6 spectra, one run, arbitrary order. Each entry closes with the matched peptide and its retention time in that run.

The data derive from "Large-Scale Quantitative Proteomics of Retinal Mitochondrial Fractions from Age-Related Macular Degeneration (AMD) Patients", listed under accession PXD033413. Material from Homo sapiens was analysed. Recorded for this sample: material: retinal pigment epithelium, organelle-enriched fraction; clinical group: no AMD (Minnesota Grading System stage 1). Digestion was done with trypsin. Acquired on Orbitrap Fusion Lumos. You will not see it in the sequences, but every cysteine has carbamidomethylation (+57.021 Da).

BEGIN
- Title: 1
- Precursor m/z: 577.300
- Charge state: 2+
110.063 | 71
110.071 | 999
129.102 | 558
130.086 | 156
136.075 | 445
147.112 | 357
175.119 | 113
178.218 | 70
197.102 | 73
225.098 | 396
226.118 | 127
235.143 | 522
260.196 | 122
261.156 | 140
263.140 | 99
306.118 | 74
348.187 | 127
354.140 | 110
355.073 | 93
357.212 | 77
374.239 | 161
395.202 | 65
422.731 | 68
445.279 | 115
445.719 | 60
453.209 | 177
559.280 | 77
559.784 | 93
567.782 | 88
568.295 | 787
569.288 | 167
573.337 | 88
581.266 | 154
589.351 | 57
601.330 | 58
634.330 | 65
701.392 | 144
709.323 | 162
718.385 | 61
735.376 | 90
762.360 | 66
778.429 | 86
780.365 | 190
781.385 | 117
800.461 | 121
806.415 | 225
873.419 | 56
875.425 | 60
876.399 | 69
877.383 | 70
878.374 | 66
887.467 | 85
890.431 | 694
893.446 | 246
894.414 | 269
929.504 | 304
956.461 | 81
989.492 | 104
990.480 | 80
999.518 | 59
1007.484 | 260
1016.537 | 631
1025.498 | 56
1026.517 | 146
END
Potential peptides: {"HSEVQQANLK": 0.99}
Peaks accounted for:
immonium H 110.071
y(1)-H2O 129.102
y(1)-NH3 130.086
y(1) 147.112
a(2) 197.102
b(2) 225.098
y(2) 260.196
b(3) 354.140
y(3)-NH3 357.212
y(3) 374.239
y(4) 445.279
b(4) 453.209
prec-H2O++ 568.295
y(5) 573.337
b(5) 581.266
y(6) 701.392
b(6) 709.323
b(7)-H2O 762.360
b(7) 780.365
y(7) 800.461
b(8)-H2O 876.399
b(8)-NH3 877.383
b(8) 894.414
y(8) 929.504
y(9)-NH3 999.518
b(9) 1007.484
y(9) 1016.537
Retention time: 22.5 min

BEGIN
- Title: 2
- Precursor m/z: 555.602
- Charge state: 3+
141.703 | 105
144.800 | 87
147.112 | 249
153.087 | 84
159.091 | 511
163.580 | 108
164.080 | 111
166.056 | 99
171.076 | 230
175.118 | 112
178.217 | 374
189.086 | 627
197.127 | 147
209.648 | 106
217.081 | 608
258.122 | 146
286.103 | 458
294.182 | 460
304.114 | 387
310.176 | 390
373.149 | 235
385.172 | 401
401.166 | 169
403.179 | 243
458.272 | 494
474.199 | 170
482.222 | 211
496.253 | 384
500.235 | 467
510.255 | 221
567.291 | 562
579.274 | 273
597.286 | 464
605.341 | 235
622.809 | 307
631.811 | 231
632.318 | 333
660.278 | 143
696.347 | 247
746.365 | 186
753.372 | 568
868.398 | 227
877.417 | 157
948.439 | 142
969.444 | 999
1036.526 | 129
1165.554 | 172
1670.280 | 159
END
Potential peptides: {"SESVPPVTDWAWYK": 0.99}
Peaks accounted for:
y(1) 147.112
immonium W 159.091
a(2) 189.086
internal-VP 197.127
b(2) 217.081
internal-WA 258.122
b(3)-H2O 286.103
internal-VPP 294.182
b(3) 304.114
y(2) 310.176
internal-DWA 373.149
b(4)-H2O 385.172
b(4) 403.179
internal-TDWA 474.199
b(5)-H2O 482.222
y(3) 496.253
b(5) 500.235
internal-PPVTD 510.255
y(4) 567.291
b(6)-H2O 579.274
b(6) 597.286
y(10)-H2O++ 622.809
y(10)++ 631.811
y(10)++ 13C 632.318
b(7) 696.347
y(5) 753.372
y(6) 868.398
y(7) 969.444
y(9) 1165.554
Retention time: 108.8 min

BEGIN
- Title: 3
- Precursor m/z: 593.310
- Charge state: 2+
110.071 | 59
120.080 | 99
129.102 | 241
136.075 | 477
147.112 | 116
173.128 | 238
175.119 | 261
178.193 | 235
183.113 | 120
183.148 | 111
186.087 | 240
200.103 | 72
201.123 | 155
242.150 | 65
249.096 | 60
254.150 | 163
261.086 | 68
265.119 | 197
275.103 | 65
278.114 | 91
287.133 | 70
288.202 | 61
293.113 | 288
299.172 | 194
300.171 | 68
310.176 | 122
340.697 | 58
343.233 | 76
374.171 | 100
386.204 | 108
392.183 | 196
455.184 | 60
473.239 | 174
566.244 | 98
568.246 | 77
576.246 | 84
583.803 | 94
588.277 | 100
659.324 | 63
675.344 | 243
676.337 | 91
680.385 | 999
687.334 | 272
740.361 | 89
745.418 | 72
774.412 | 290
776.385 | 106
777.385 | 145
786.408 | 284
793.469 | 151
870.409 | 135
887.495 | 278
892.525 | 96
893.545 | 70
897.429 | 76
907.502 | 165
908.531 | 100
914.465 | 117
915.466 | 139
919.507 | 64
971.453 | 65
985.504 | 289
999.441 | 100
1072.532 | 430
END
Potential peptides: {"ISAQVVDYYK": 0.99}
Peaks accounted for:
y(1)-H2O 129.102
immonium Y 136.075
y(1) 147.112
a(2) 173.128
b(2)-H2O 183.113
b(2) 201.123
b(3)-H2O 254.150
internal-SAQ 287.133
y(2) 310.176
internal-SAQV 386.204
y(3) 473.239
y(4) 588.277
y(5) 687.334
y(6) 786.408
y(7)-NH3 897.429
y(7) 914.465
y(8) 985.504
y(9) 1072.532
Looks chimeric with: ANILVSGNEIR [z=2] - y(1) 175.119, b(2) 186.087, y(2) 288.202, b(3) 299.172, y(6) 675.344, y(7) 774.412, y(8) 887.495
Retention time: 52.8 min

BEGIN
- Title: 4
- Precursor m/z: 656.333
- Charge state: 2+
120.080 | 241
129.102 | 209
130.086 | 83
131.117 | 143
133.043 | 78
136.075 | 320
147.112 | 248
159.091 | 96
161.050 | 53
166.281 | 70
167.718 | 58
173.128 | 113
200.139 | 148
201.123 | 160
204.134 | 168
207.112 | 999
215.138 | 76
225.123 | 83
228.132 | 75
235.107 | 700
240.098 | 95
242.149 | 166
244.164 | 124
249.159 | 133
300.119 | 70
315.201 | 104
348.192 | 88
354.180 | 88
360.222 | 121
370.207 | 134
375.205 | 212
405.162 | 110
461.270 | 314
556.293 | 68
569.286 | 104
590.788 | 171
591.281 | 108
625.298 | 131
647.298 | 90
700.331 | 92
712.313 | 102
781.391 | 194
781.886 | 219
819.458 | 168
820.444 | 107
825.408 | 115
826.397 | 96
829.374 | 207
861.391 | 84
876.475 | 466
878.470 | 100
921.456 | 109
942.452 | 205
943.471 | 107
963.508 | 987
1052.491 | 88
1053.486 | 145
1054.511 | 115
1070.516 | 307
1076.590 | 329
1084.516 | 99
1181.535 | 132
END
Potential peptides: {"IQQIEMSTSFK": 0.99}
Peaks accounted for:
immonium F 120.080
y(1)-H2O 129.102
y(1)-NH3 130.086
y(1) 147.112
b(2)-NH3 225.123
b(2) 242.149
b(3) 370.207
y(5) 569.286
y(10)-H2O++ 590.788
y(10)-NH3++ 591.281
y(6) 700.331
y(7) 829.374
y(8) 942.452
y(9)-NH3 1053.486
y(9) 1070.516
Looks chimeric with: SFISGGSTITGVGK [z=2] - y(2) 204.134, b(2) 235.107, b(3) 348.192, y(4) 360.222, y(5) 461.270, y(9) 819.458, y(10) 876.475, y(11) 963.508, y(12) 1076.590
Retention time: 59.9 min

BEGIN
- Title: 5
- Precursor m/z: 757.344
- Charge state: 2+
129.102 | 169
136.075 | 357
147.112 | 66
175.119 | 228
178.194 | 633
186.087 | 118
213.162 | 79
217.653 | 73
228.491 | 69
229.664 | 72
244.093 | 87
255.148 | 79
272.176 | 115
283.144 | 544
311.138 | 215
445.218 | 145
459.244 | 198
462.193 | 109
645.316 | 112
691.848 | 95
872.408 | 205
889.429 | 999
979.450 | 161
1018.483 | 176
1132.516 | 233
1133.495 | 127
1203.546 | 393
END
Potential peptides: {"YFANEPFADFHR": 0.99}
Peaks accounted for:
immonium Y 136.075
y(1) 175.119
internal-AN 186.087
internal-NE 244.093
a(2) 283.144
b(2) 311.138
y(7)++ 445.218
y(3) 459.244
y(7)-NH3 872.408
y(7) 889.429
y(9) 1132.516
y(10) 1203.546
Retention time: 69.2 min

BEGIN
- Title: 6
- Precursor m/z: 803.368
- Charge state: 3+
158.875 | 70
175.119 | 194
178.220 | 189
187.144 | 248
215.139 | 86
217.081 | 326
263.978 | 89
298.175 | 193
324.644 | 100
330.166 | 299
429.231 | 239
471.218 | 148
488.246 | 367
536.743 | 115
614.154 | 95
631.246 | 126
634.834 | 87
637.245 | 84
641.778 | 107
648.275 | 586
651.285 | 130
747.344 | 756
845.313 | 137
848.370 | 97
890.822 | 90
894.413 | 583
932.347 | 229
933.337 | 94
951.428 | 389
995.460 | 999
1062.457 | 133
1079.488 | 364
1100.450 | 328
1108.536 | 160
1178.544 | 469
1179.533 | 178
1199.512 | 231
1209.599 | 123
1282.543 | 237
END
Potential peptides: {"LDFCDGHSPAVTITFVCPSER": 0.99}
Peaks accounted for:
y(1) 175.119
internal-TI-CO 187.144
internal-TI 215.139
internal-SE 217.081
y(5)++ 324.644
y(4)-NH3 471.218
y(4) 488.246
y(5)-NH3 631.246
b(12)-H2O++ 641.778
y(5) 648.275
y(6) 747.344
b(7) 845.313
y(7) 894.413
b(8) 932.347
y(8) 995.460
b(10) 1100.450
y(9) 1108.536
b(11) 1199.512
y(10) 1209.599
b(12)-H2O 1282.543
Retention time: 101.0 min